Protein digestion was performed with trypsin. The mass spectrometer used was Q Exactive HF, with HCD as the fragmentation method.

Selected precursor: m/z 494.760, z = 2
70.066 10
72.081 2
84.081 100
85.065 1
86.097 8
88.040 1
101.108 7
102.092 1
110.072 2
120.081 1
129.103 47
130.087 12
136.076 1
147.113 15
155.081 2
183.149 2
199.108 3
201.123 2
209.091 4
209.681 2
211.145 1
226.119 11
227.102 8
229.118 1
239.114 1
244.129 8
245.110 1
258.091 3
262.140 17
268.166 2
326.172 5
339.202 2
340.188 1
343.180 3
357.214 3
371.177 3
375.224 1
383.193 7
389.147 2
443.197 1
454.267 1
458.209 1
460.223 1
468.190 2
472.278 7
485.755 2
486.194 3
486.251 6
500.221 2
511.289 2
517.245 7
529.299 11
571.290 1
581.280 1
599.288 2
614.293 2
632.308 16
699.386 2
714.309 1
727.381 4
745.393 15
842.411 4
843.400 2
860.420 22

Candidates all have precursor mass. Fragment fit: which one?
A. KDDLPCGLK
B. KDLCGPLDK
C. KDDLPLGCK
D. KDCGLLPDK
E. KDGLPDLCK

B
Number of matched b and y ions: 5 for A, 15 for B, 5 for C, 9 for D and 6 for E.

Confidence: 0.99
Fragment assignments: {"70.066": "immonium P", "84.081": "immonium K-NH3", "86.097": "immonium L/I", "88.040": "immonium D", "101.108": "a_1", "129.103": "y_1-H2O", "130.087": "y_1-NH3", "147.113": "y_1", "155.081": "int. GP", "183.149": "int. PL-CO", "201.123": "int. DL-CO", "211.145": "int. PL", "226.119": "b_2-H2O", "227.102": "b_2-NH3", "229.118": "int. DL", "244.129": "b_2", "258.091": "int. CGP", "262.140": "y_2", "268.166": "int. GPL", "326.172": "int. PLD", "339.202": "b_3-H2O", "340.188": "b_3-NH3", "357.214": "b_3", "371.177": "int. LCGP", "375.224": "y_3", "383.193": "int. GPLD", "389.147": "int. DLCG", "443.197": "b_4-NH3", "454.267": "y_4-H2O", "460.223": "b_4", "472.278": "y_4", "485.755": "p-H2O²⁺", "486.251": "p-NH3²⁺", "500.221": "b_5-NH3", "511.289": "y_5-H2O", "517.245": "b_5", "529.299": "y_5", "614.293": "b_6", "632.308": "y_6", "699.386": "a_7", "727.381": "b_7", "745.393": "y_7", "842.411": "b_8", "843.400": "y_8-NH3", "860.420": "y_8"}